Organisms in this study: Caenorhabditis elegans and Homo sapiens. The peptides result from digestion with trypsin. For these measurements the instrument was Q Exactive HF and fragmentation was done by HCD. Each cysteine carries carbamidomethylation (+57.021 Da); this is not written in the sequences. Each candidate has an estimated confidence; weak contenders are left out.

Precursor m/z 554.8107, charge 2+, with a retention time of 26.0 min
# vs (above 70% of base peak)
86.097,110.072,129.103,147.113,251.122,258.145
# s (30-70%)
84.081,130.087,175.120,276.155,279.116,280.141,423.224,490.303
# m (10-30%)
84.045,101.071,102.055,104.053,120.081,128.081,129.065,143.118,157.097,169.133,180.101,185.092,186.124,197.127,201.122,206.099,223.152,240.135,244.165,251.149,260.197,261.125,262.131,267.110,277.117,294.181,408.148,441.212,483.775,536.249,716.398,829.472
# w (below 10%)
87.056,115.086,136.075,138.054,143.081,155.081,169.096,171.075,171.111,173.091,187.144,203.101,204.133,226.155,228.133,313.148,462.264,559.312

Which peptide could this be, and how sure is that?
AAHLAEQQLK (confident)

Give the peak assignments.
{"84.045": "Imm-E-H2O", "84.081": "Imm-K-NH3", "86.097": "Imm-L/I", "101.071": "Imm-Q", "102.055": "Imm-E", "110.072": "Imm-H", "115.086": "a2", "129.103": "y1-H2O", "130.087": "y1-NH3", "143.081": "b2", "147.113": "y1", "260.197": "y2", "262.131": "b3-H2O", "280.141": "b3", "483.775": "y8 2+", "716.398": "y6", "829.472": "y7"}

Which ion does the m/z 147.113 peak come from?
For m/z 147.113, the assignment is y1: the last residue (K), charge 1+.